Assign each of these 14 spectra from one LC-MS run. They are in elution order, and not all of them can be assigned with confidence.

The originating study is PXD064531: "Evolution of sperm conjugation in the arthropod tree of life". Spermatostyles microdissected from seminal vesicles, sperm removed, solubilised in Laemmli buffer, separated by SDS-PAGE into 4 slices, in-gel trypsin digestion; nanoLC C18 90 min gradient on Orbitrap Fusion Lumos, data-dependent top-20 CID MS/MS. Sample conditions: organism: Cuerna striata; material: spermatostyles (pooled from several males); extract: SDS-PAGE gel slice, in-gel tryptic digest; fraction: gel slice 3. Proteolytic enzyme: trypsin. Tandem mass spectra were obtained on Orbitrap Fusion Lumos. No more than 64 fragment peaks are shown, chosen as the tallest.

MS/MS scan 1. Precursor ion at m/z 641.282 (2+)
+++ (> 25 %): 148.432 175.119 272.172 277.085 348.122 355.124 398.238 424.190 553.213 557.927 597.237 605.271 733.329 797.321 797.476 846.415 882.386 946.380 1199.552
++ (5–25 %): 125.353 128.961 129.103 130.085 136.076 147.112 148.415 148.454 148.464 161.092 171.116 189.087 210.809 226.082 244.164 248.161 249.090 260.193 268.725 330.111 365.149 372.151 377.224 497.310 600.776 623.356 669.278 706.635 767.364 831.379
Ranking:
1. QNELQAM(+15.99)M(+15.99)ER, 0.90
Identified fragments: 175.119 y1; 669.278 y5; 797.321 y6; 372.151 b3; 831.379 b7; 605.271 y5-CH4SO; 733.329 y6-CH4SO; 846.415 y7-CH4SO; 226.082 b2-NH3; 355.124 b3-NH3; 767.364 b7-CH4SO

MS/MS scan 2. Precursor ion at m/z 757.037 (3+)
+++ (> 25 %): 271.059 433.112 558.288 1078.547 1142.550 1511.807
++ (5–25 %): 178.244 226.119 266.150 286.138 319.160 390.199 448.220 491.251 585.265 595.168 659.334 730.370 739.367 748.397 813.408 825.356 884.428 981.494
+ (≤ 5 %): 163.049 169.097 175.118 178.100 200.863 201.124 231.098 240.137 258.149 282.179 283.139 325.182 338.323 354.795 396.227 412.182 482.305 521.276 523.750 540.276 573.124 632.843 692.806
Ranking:
1. ASLGPQLGAQGM(+15.99)PPAM(+15.99)ATPAAGDK, 0.60
2. ASIGPQLGAQGM(+15.99)PPAM(+15.99)ATPAAGDK, 0.30
Mass alone cannot separate the I and L versions.
Identified fragments for the leading candidate: 319.160 y3; 390.199 y4; 558.288 y6; 659.334 y7; 730.370 y8; 1142.550 y12; 540.276 y6-H2O; 813.408 y9-CH4SO; 981.494 y11-CH4SO; 1078.547 y12-CH4SO; 266.150 int(PPA); 283.139 int(GPQ); 412.182 int(PAAGD); 585.265 int(PPAM(+15.99)AT)

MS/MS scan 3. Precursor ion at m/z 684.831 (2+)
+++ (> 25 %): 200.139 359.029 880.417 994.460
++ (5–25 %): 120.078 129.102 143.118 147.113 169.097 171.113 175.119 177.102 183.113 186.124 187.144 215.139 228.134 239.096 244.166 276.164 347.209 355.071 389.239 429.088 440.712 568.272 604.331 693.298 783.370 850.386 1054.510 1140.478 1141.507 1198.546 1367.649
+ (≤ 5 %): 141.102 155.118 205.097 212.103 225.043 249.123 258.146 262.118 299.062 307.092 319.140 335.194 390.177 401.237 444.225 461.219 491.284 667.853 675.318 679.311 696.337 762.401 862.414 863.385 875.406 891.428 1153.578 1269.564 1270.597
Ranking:
1. VAGFNPSQYETR, 0.99
Identified fragments: 175.119 y1; 276.164 y2; 568.272 y4; 696.337 y5; 783.370 y6; 880.417 y7; 440.712 y7^2+; 994.460 y8; 1198.546 y10; 171.113 b2; 228.134 b3; 679.311 y5-NH3; 862.414 y7-H2O; 863.385 y7-NH3; 143.118 a2; 200.139 a3; 177.102 int(GF-CO); 205.097 int(GF); 212.103 int(NP); 262.118 int(FN); 319.140 int(GFN); 390.177 int(AGFN)

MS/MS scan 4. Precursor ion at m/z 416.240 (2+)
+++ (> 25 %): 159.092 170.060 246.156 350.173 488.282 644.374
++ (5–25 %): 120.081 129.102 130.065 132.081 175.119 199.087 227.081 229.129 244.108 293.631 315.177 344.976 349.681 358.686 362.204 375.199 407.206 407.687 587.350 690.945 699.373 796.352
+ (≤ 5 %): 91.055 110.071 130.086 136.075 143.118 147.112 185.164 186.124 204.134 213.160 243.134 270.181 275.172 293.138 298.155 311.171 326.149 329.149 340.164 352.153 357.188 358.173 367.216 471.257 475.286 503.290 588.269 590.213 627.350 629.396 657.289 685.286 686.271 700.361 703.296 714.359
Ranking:
1. WGIISAGK, 0.90
Identified fragments: 147.112 y1; 204.134 y2; 275.172 y3; 362.204 y4; 475.286 y5; 244.108 b2; 357.188 b3; 129.102 y1-H2O; 130.086 y1-NH3; 186.124 y2-H2O; 159.092 W immonium

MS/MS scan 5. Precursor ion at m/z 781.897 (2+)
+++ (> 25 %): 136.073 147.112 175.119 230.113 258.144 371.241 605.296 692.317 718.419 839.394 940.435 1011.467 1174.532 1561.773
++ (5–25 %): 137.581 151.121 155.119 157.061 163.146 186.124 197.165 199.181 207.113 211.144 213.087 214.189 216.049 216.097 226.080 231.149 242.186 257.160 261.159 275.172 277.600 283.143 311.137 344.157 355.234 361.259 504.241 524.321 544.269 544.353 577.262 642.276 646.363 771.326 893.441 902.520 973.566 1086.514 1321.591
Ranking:
1. KLFYATFSTNDQK, 0.99
Identified fragments: 147.112 y1; 275.172 y2; 504.241 y4; 605.296 y5; 692.317 y6; 839.394 y7; 940.435 y8; 1011.467 y9; 1174.532 y10; 1321.591 y11; 242.186 b2; 257.160 y2-H2O; 258.144 y2-NH3; 371.241 b3-H2O; 214.189 a2; 361.259 a3

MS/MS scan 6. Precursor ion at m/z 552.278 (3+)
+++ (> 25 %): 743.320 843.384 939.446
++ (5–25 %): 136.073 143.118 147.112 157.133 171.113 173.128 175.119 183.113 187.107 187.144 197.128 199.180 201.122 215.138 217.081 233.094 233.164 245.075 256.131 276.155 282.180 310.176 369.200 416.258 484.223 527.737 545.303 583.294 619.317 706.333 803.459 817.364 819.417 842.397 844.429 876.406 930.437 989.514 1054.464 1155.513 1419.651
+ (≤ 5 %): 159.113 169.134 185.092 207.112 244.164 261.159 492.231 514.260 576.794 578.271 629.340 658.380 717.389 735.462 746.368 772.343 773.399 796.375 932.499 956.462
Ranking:
1. ISVSLTDPVC(+57.02)VDGHR, 0.99
Identified fragments: 175.119 y1; 369.200 y3; 484.223 y4; 583.294 y5; 743.320 y6; 842.397 y7; 939.446 y8; 1054.464 y9; 527.737 y9^2+; 1155.513 y10; 578.271 y10^2+; 201.122 b2; 183.113 b2-H2O; 282.180 b3-H2O; 173.128 a2; 159.113 int(SV-CO); 169.134 int(PV-CO); 187.107 int(SV); 187.144 int(LT-CO); 197.128 int(PV); 215.138 int(LT); 217.081 int(TD)

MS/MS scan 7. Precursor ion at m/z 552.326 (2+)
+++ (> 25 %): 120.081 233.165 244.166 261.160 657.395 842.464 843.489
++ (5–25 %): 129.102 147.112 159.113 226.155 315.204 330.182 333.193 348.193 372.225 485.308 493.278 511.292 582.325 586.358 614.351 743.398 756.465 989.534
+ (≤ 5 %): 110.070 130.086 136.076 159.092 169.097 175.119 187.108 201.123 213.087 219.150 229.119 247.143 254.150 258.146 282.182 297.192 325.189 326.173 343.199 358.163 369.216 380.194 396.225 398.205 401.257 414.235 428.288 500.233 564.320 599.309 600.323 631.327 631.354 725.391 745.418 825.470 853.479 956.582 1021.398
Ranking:
1. FLSVAGTIAPK, 0.99
Identified fragments: 147.112 y1; 244.166 y2; 315.204 y3; 428.288 y4; 586.358 y6; 657.395 y7; 756.465 y8; 843.489 y9; 956.582 y10; 261.160 b2; 348.193 b3; 129.102 y1-H2O; 130.086 y1-NH3; 226.155 y2-H2O; 297.192 y3-H2O; 330.182 b3-H2O; 233.165 a2; 159.113 int(SV-CO); 169.097 int(AP); 187.108 int(SV); 201.123 int(LS); 258.146 int(SVA); 282.182 int(IAP); 343.199 int(AGTI); 120.081 F immonium
Another precursor seems to contribute: IFVEELGAPK/2 at m/z 551.81, with 372.225 y4; 485.308 y5; 614.351 y6; 743.398 y7; 842.464 y8; 989.534 y9

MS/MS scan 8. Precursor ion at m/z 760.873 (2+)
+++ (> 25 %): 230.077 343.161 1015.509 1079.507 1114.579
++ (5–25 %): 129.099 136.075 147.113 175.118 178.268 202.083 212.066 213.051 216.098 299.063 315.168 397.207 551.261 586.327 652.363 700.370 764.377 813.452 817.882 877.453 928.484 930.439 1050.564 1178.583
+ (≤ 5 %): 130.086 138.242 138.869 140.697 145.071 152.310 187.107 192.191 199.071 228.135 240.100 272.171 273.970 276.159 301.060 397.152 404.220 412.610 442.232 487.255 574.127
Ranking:
1. DNLVSDLNVM(+15.99)QTR, 0.99
Identified fragments: 175.118 y1; 404.220 y3; 551.261 y4; 764.377 y6; 877.453 y7; 1079.507 y9; 1178.583 y10; 230.077 b2; 343.161 b3; 442.232 b4; 586.327 y5-CH4SO; 700.370 y6-CH4SO; 813.452 y7-CH4SO; 928.484 y8-CH4SO; 1015.509 y9-CH4SO; 1114.579 y10-CH4SO; 212.066 b2-H2O; 213.051 b2-NH3; 202.083 a2; 315.168 a3; 187.107 int(VS); 228.135 int(NL)

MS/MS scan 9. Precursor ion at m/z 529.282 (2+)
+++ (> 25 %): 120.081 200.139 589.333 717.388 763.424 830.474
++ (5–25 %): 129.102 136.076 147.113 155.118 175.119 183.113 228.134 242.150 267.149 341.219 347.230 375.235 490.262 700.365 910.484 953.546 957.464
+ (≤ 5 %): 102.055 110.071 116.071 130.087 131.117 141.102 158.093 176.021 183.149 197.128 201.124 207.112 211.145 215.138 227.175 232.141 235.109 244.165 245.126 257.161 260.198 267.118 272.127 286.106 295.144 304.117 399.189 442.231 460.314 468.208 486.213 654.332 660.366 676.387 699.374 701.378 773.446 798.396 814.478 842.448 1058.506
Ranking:
1. FFSSEISIK, 0.99
Identified fragments: 147.113 y1; 260.198 y2; 347.230 y3; 460.314 y4; 676.387 y6; 763.424 y7; 910.484 y8; 295.144 b2; 129.102 y1-H2O; 130.087 y1-NH3; 267.149 a2; 286.106 int(SSE-H2O); 304.117 int(SSE); 102.055 E immonium; 120.081 F immonium
Another precursor seems to contribute: NILQVDLSR/2 at m/z 529.30, with 175.119 y1; 228.134 b2; 341.219 b3; 375.235 y3; 490.262 y4; 589.333 y5; 717.388 y6; 830.474 y7

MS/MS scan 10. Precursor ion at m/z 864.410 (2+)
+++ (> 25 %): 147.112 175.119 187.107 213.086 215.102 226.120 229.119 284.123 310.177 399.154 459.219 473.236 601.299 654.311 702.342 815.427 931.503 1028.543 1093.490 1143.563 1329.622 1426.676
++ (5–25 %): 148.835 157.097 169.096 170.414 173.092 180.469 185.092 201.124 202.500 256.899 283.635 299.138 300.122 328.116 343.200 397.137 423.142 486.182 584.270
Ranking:
1. VDSPDADNVLTQYYK, 0.99
Identified fragments: 147.112 y1; 310.177 y2; 473.236 y3; 601.299 y4; 702.342 y5; 815.427 y6; 1028.543 y8; 1143.563 y9; 1329.622 y11; 1426.676 y12; 215.102 b2; 584.270 y4-NH3; 284.123 b3-H2O; 187.107 a2; 157.097 int(SP-CO); 185.092 int(SP); 213.086 int(PD)

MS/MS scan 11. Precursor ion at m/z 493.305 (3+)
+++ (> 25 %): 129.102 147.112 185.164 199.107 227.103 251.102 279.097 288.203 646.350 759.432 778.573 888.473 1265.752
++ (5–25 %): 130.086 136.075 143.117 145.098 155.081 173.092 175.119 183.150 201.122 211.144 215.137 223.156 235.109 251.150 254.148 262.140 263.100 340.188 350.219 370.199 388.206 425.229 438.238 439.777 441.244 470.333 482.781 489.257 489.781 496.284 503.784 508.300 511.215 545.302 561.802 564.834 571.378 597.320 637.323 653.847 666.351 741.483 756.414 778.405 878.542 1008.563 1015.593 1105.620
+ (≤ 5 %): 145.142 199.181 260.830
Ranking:
1. LVHIHHGLTPLIK, 0.99
Identified fragments: 147.112 y1; 470.333 y4; 571.378 y5; 741.483 y7; 878.542 y8; 439.777 y8^2+; 1015.593 y9; 508.300 y9^2+; 1265.752 y11; 350.219 b3; 1008.563 b9; 1105.620 b10; 129.102 y1-H2O; 130.086 y1-NH3; 185.164 a2; 388.206 int(HIH)

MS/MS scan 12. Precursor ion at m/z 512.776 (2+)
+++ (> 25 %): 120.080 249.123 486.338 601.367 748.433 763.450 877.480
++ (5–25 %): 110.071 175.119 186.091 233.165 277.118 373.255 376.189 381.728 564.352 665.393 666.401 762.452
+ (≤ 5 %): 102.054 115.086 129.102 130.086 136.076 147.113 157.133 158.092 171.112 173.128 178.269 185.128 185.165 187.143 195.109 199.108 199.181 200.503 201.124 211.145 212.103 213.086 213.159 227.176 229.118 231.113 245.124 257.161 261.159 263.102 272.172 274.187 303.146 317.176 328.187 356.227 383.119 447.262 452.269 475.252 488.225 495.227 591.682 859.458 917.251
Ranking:
1. FEFDLVVR, 0.99
Identified fragments: 175.119 y1; 274.187 y2; 373.255 y3; 486.338 y4; 601.367 y5; 748.433 y6; 877.480 y7; 277.118 b2; 158.092 y1-NH3; 257.161 y2-NH3; 356.227 y3-NH3; 859.458 y7-H2O; 249.123 a2; 185.165 int(LV-CO); 201.124 int(DL-CO); 213.159 int(LV); 229.118 int(DL); 263.102 int(FD); 328.187 int(DLV); 376.189 int(FDL); 475.252 int(FDLV); 102.054 E immonium; 120.080 F immonium

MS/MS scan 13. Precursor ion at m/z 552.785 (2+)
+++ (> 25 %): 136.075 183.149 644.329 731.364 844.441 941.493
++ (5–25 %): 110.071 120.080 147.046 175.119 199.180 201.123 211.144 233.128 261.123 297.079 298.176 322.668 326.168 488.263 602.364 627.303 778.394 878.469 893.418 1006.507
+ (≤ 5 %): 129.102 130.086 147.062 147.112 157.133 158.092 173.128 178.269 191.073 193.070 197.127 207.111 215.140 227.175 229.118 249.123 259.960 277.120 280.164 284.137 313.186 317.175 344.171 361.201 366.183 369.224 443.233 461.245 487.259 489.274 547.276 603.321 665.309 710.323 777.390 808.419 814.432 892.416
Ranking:
1. YPLSPWWR, 0.99
Identified fragments: 175.119 y1; 361.201 y2; 547.276 y3; 644.329 y4; 322.668 y4^2+; 731.364 y5; 366.183 y5^2+; 844.441 y6; 941.493 y7; 261.123 b2; 158.092 y1-NH3; 344.171 y2-NH3; 627.303 y4-NH3; 443.233 b4-H2O; 233.128 a2; 173.128 int(LS-CO); 183.149 int(PL-CO); 201.123 int(LS); 211.144 int(PL); 280.164 int(PLS-H2O); 284.137 int(PW); 298.176 int(PLS); 136.075 Y immonium

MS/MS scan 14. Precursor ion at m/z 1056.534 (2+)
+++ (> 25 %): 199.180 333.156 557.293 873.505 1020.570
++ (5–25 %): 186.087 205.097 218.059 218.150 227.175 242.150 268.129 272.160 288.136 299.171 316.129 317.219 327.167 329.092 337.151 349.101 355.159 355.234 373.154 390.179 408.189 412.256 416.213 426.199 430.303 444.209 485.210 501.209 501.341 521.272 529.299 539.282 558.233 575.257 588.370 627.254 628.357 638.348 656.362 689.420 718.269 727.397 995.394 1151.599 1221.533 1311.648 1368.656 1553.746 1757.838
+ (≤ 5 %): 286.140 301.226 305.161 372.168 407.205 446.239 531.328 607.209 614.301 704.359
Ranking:
1. LIQGFGQGC(+57.02)MFPSTSALVAK, 0.65
2. IIQGFGQGC(+57.02)MFPSTSALVAK, 0.35
Mass alone cannot separate the I and L versions.
Identified fragments for the leading candidate: 218.150 y2; 317.219 y3; 430.303 y4; 501.341 y5; 588.370 y6; 689.420 y7; 873.505 y9; 1020.570 y10; 1311.648 y12; 1368.656 y13; 1553.746 y15; 1757.838 y17; 227.175 b2; 355.234 b3; 412.256 b4; 199.180 a2; 186.087 int(QG); 205.097 int(GF); 218.059 int(GC(+57.02)); 242.150 int(IQ); 268.129 int(PST-H2O); 272.160 int(SAL); 286.140 int(PST); 299.171 int(IQG); 333.156 int(QGF); 349.101 int(GC(+57.02)M); 390.179 int(QGFG); 444.209 int(PSTSA); 446.239 int(IQGF); 557.293 int(PSTSAL)